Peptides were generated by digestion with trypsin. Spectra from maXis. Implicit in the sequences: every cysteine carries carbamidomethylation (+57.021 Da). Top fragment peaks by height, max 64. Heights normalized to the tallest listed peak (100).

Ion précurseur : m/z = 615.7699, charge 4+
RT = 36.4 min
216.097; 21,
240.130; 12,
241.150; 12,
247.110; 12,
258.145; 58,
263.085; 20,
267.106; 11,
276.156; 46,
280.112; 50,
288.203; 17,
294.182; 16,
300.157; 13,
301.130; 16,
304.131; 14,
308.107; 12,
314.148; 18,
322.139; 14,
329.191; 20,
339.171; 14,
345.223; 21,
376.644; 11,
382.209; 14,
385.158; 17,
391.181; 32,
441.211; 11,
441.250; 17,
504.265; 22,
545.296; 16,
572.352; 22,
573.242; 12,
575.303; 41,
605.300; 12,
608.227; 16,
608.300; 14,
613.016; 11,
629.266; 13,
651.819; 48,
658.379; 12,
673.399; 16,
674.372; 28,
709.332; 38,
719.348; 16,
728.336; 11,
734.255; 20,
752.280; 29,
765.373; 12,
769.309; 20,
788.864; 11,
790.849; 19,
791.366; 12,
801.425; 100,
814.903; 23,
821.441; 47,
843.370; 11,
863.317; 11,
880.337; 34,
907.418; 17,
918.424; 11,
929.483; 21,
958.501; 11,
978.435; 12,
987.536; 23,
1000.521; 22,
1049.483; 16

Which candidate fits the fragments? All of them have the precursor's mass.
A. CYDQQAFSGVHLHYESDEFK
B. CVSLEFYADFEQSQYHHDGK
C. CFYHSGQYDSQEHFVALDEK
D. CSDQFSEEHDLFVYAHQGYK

CFYHSGQYDSQEHFVALDEK (C).

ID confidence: 0.99
Peaks accounted for:
276.156	y2
391.181	y3
504.265	y4
575.303	y5
674.372	y6
821.441	y7
958.501	y8
608.300	y10++
651.819	y11++
709.332	y12++
308.107	b2
608.227	b4
752.280	b6
376.644	b6++
880.337	b7
258.145	y2-H2O
863.317	b7-NH3
280.112	a2
216.097	SQ internal
267.106	EH internal
300.157	ALD internal
301.130	YH internal